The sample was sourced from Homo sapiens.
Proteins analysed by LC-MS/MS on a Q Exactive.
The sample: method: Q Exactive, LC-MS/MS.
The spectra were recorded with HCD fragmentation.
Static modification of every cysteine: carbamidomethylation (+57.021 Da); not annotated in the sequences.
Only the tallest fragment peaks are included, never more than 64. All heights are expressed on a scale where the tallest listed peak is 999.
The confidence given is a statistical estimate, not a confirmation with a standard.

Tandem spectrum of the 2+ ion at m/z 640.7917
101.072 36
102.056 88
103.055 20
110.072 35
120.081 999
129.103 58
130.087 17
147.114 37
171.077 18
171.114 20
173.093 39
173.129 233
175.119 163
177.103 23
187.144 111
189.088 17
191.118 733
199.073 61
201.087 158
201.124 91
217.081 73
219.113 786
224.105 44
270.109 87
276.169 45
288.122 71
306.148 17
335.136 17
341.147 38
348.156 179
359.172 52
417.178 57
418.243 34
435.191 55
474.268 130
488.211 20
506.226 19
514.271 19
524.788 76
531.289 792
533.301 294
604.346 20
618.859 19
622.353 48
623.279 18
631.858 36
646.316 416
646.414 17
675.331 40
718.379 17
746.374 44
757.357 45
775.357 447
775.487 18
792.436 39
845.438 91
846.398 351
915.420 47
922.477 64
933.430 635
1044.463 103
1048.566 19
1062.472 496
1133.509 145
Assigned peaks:
| m/z | ion |
|---|---|
| 175.119 | y1 |
| 276.169 | y2 |
| 474.268 | y4 |
| 531.289 | y5 |
| 646.316 | y6 |
| 775.357 | y7 |
| 846.398 | y8 |
| 933.430 | y9 |
| 1062.472 | y10 |
| 1133.509 | y11 |
| 219.113 | b2 |
| 348.156 | b3 |
| 435.191 | b4 |
| 506.226 | b5 |
| 915.420 | y9-H2O |
| 1044.463 | y10-H2O |
| 417.178 | b4-H2O |
| 488.211 | b5-H2O |
| 191.118 | a2 |
| 173.093 | internal AE-CO |
| 189.088 | internal ES-CO |
| 199.073 | internal ES-H2O |
| 201.087 | internal AE |
| 217.081 | internal ES |
| 270.109 | internal DGP |
| 102.056 | imm(E) |
| 120.081 | imm(F) |
Peptide call: FAESAEDGPTTR (99%)
Modified residues: none
Chemical formula: C53H81N15O22
Mass error: +0.6 ppm
Bond coverage: 10 of 11
Protein: Beta-ureidopropionase (UPB1, Q9UBR1)
Position in protein: 138-149
Measured neutral mass: 1279.569 Da